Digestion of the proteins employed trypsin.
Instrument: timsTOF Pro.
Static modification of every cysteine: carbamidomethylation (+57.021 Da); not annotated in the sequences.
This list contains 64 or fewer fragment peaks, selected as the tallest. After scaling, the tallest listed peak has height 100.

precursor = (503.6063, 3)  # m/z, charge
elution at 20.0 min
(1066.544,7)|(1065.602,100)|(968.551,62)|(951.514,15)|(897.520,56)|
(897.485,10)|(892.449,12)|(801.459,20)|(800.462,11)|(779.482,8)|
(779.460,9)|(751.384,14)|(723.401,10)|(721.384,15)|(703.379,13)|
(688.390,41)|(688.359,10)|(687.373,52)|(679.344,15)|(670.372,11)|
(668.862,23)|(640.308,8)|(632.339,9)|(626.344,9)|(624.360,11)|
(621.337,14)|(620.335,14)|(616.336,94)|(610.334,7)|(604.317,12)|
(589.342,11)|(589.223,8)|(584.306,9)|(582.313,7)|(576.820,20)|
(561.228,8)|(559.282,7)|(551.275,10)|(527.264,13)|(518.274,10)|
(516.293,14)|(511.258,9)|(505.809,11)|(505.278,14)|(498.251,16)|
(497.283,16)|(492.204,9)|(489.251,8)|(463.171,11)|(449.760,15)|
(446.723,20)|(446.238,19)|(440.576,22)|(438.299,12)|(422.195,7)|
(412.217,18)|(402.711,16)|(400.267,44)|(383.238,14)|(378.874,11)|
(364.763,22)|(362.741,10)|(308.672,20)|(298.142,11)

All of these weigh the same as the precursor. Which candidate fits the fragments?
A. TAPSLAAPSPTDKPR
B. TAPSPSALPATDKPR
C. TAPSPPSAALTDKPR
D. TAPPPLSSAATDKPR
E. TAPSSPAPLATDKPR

E, TAPSSPAPLATDKPR. For the b and y ions, the match counts are 7 for A, 9 for B, 8 for C, 7 for D and 11 for E.

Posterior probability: 99%
Fragment annotation: 308.672 [y5^2], 383.238 [y3-17], 400.267 [y3], 497.283 [y4-18], 498.251 [int PLATD], 576.820 [y11^2], 616.336 [y5], 620.335 [y12^2], 626.344 [int PLATDK], 668.862 [y13^2], 687.373 [y6], 800.462 [y7], 897.520 [y8], 951.514 [y9-17], 968.551 [y9], 1065.602 [y10]